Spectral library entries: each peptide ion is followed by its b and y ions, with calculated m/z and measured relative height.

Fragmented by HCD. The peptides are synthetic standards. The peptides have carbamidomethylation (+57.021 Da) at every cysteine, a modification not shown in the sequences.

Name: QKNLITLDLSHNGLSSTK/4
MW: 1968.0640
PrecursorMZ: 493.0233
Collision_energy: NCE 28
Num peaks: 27
147.113 46 y1
242.648 6 b4^2
248.160 28 y2
299.190 34 b5^2
335.193 29 y3
349.713 25 b6^2
371.204 26 b3
422.220 176 y8^2
422.225 176 y4
424.558 12 y12^3
458.240 10 y13^3
465.736 168 y9^2
484.288 246 b4
522.278 182 y10^2
535.309 33 y5
579.791 724 y11^2
592.330 76 y6
597.372 24 b5
636.333 411 y12^2
686.857 999 y13^2
698.420 29 b6
706.373 107 y7
743.399 31 y14^2
843.432 88 y8
930.464 143 y9
1043.548 30 y10
1158.575 74 y11

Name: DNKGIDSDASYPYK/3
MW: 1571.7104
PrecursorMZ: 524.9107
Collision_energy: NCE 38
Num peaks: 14
147.113 638 y1
230.077 77 b2
310.176 275 y2
358.172 39 b3
407.229 999 y3
415.194 132 b4
528.278 117 b5
570.292 191 y4
608.280 97 y11^2
643.305 128 b6
657.324 220 y5
728.361 175 y6
843.388 43 y7
845.364 95 b8

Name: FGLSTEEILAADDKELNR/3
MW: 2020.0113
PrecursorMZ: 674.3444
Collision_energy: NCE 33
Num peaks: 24
175.119 596 y1
205.097 811 b2
318.181 213 b3
387.709 81 y6^2
402.246 166 y3
405.213 131 b4
516.259 330 y9^2
531.289 145 y4
572.801 328 y10^2
629.344 327 y11^2
659.383 220 y5
693.865 338 y12^2
758.386 463 y13^2
774.410 286 y6
808.910 519 y14^2
852.426 999 y15^2
877.430 181 b8
889.437 406 y7
908.968 140 y16^2
937.479 515 y17^2
960.474 729 y8
1031.512 995 y9
1144.596 655 y10
1257.680 152 y11

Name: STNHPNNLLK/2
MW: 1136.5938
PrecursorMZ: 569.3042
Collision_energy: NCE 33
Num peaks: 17
147.113 936 y1
189.087 83 b2
260.197 270 y2
326.146 283 b6^2
383.167 189 b7^2
418.243 197 y7^2
439.709 154 b8^2
440.189 367 b4
475.264 93 y8^2
601.367 115 y5
651.284 113 b6
698.420 999 y6
765.327 715 b7
835.478 146 y7
878.411 535 b8
949.521 136 y8
991.496 255 b9

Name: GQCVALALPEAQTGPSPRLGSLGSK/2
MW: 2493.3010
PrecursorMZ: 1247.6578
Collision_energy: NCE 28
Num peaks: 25
186.087 23 b2
346.118 129 b3
445.186 56 b4
516.224 142 b5
629.308 148 b6
700.345 385 b7
813.429 384 b8
841.447 151 y17^2
897.989 85 y18^2
914.542 59 y9
933.508 110 y19^2
990.050 127 y20^2
1025.568 63 y21^2
1039.524 34 b10
1098.627 61 y11
1155.118 70 y23^2
1155.648 233 y12
1256.696 109 y13
1384.754 81 y14
1455.791 70 y15
1584.834 29 y16
1681.887 999 y17
1794.971 165 y18
1866.008 110 y19
1979.092 40 y20

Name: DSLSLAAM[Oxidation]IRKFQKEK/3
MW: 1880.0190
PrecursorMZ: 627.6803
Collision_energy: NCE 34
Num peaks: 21
147.113 260 y1
203.066 471 b2
276.155 154 y2
316.150 110 b3
340.192 14 y5^2
403.182 144 b4
404.250 114 y3
532.309 43 y4
538.832 16 y8^2
601.832 28 b11^2
612.350 52 y9^2
647.869 210 y10^2
675.366 28 b12^2
679.377 63 y5
683.387 608 y11^2
739.929 389 y12^2
783.445 999 y13^2
807.472 31 y6
839.987 147 y14^2
963.573 19 y7
1076.657 15 y8

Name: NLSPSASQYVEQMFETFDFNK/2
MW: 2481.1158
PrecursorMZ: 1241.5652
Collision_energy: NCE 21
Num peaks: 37
147.113 20 y1
228.134 149 b2
261.156 64 y2
315.166 99 b3
408.224 69 y3
412.219 7 b4
499.251 13 b5
523.251 118 y4
570.288 71 b6
657.320 28 b7
670.320 80 y5
771.367 143 y6
785.379 57 b8
900.410 99 y7
913.409 15 y14^2
948.442 61 b9
1035.959 10 y17^2
1047.478 192 y8
1047.510 192 b10
1084.486 999 y18^2
1128.002 450 y19^2
1176.553 54 b11
1178.519 111 y9
1184.544 28 y20^2
1304.612 43 b12
1306.577 101 y10
1435.620 221 y11
1435.652 221 b13
1534.688 112 y12
1582.721 22 b14
1697.752 100 y13
1711.763 37 b15
1812.811 16 b16
1825.810 37 y14
1912.842 77 y15
1959.879 12 b17
1983.879 10 y16

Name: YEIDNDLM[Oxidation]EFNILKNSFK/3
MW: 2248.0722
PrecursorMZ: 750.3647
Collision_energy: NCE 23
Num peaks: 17
147.113 7 y1
293.113 549 b2
406.197 56 b3
482.285 4 y8^2
495.256 3 y4
521.224 28 b4
555.819 7 y9^2
620.340 14 y10^2
623.351 14 y5
635.267 4 b5
693.858 24 y11^2
736.435 6 y6
807.913 42 y13^2
864.935 129 y14^2
922.448 411 y15^2
978.990 999 y16^2
1043.512 117 y17^2

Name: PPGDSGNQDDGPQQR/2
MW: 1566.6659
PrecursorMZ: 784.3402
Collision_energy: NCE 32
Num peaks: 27
175.119 86 y1
195.113 19 b2
252.134 22 b3
303.178 42 y2
367.161 208 b4
431.236 4 y3
454.193 35 b5
528.289 51 y4
585.310 953 y5
601.263 7 y11^2
625.258 27 b7
687.287 28 y13^2
700.337 274 y6
735.814 999 y14^2
753.316 26 b8
815.364 110 y7
868.343 177 b9
943.423 77 y8
983.370 466 b10
1040.392 31 b11
1057.466 40 y9
1114.487 73 y10
1201.519 160 y11
1316.546 29 y12
1373.568 75 y13
1393.562 7 b14
1470.620 60 y14

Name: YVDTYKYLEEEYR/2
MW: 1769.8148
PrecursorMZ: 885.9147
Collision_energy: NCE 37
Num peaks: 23
175.119 154 y1
263.139 263 b2
338.182 402 y2
378.166 183 b3
467.221 124 b7^2
467.225 124 y3
479.214 115 b4
565.280 59 y8^2
596.267 249 y4
642.277 11 b5
646.812 11 y9^2
697.335 24 y10^2
725.310 227 y5
754.849 37 y11^2
770.372 14 b6
804.383 13 y12^2
838.394 479 y6
933.435 27 b7
1001.457 999 y7
1129.552 515 y8
1292.616 250 y9
1393.663 107 y10
1508.690 160 y11

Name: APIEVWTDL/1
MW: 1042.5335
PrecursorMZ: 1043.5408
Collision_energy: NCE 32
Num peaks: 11
169.097 141 b2
247.129 23 y2
282.181 149 b3
348.177 48 y3
411.224 999 b4
510.292 609 b5
534.256 63 y4
633.324 15 y5
696.372 199 b6
797.419 87 b7
912.446 56 b8

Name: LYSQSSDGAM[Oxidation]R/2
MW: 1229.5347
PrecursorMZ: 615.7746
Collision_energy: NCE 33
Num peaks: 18
175.119 62 y1
277.155 527 b2
322.154 38 y2
326.640 7 y6^2
364.187 112 b3
393.191 32 y3
434.185 35 y8^2
450.213 296 y4
477.701 56 y9^2
492.245 16 b4
559.233 35 y10^2
565.240 130 y5
579.277 21 b5
652.272 334 y6
739.304 775 y7
867.362 203 y8
954.395 999 y9
1117.458 95 y10

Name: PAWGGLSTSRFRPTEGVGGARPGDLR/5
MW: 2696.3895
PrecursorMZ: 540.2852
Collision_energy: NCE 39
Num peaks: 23
169.097 147 b2
175.119 157 y1
279.156 35 y5^2
288.203 999 y2
355.176 7 b3
449.746 9 y9^2
460.251 17 y4
461.244 7 y14^3
499.281 6 y10^2
513.278 8 y15^3
527.791 29 y11^2
557.304 135 y5
562.301 16 y16^3
582.303 13 b6
592.313 16 y12^2
642.836 9 y13^2
643.345 18 y18^3
691.363 54 y14^2
706.038 9 y20^3
714.371 7 b21^3
770.383 14 b8
781.747 32 y23^3
900.463 10 b17^2